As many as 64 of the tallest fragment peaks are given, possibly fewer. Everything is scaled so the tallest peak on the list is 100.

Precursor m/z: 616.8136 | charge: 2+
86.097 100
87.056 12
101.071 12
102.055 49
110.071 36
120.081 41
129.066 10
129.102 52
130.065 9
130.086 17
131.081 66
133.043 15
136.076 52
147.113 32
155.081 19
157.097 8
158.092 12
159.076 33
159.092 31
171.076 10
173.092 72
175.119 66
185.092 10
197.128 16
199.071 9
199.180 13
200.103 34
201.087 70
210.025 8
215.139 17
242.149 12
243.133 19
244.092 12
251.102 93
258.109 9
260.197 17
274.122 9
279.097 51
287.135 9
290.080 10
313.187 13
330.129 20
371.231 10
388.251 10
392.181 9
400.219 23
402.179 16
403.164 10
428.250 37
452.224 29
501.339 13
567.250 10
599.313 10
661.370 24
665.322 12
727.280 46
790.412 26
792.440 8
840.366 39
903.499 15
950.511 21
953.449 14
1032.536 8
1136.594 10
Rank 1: AEELEC[Carbamidomethyl]LQLK
ID confidence: very high, 99%
PTMs: carbamidomethylation on C6 | Molecular formula: C52H89N13O19S | Bonds covered: 8 of 9 | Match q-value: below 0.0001
Explained peaks:
y1	147.113
y2	260.197
y3	388.251
y4	501.339
y5	661.370
y6	790.412
y7	903.499
y8	1032.536
b2	201.087
b3	330.129
y1-H2O	129.102
y1-NH3	130.086
y3-NH3	371.231
a2	173.092
int. C[Carbamidomethyl]LQ	402.179
int. LEC[Carbamidomethyl]	403.164
imm L/I	86.097
imm Q	101.071
imm E	102.055
imm C(cam)	133.043

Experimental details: The specimen is from Ovis aries. Sample details: strain: hair sheep. Digestion of the proteins employed trypsin. Analysis was carried out on Q Exactive Plus.